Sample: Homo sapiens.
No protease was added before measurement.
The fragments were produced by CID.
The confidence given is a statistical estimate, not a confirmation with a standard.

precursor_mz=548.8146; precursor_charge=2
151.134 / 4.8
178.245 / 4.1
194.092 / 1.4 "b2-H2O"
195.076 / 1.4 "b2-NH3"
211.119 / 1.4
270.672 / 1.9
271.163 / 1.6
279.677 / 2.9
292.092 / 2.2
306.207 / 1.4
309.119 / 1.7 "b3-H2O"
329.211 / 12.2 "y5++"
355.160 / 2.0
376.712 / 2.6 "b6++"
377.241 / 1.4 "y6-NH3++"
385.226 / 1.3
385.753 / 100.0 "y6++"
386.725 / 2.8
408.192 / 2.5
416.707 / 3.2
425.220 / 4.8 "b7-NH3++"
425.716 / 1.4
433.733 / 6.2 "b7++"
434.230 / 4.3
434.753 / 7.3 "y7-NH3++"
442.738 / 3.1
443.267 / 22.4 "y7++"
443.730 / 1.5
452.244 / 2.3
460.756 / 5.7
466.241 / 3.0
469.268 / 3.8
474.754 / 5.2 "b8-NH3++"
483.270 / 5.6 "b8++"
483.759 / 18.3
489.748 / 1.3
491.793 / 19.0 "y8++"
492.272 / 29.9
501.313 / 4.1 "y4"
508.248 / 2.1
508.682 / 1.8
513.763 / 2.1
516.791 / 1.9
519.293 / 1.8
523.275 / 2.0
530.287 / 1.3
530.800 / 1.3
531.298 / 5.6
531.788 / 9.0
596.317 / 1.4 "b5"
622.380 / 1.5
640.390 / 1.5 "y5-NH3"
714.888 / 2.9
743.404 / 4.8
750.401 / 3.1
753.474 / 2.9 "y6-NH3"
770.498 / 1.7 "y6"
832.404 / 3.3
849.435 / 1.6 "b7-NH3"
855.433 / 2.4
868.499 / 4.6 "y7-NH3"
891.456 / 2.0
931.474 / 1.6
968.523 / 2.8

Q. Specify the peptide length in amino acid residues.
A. 9 amino acid residues.

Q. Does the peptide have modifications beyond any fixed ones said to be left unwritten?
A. Negative.

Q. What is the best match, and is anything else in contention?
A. NPDLRRNVL
Probability: 0.99
Alternatives: nothing close